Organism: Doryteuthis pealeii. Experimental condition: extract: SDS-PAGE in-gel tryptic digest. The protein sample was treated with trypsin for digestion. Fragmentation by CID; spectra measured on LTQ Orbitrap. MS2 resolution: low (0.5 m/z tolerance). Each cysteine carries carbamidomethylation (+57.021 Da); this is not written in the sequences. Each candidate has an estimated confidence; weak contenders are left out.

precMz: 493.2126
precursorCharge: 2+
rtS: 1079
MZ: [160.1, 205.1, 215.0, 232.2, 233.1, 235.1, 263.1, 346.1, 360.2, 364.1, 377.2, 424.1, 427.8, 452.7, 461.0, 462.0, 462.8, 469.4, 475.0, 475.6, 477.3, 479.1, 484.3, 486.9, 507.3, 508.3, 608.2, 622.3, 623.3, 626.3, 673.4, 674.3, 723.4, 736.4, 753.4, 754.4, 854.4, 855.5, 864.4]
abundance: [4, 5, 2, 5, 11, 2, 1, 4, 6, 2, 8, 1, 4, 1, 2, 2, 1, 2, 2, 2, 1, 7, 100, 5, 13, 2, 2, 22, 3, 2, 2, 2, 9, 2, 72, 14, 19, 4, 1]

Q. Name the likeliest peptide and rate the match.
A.
#1 MTMDFQGR	99%

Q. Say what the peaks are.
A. 232.2: y2 +GR | 360.2: y3 +Q | 507.3: y4 +F | 622.3: y5 +D | 753.4: y6 +M | 377.2: y6++ | 854.4: y7 +T | 427.8: y7++ | 233.1: b2 +MT | 479.1: b4 +MD | 626.3: b5 +F | 754.4: b6 +Q | 346.1: b3-H2O | 608.2: b5-H2O | 205.1: a2 | 484.3: precursor-H2O++ | 508.3: y4 iso1 | 623.3: y5 iso1 | 855.5: y7 iso1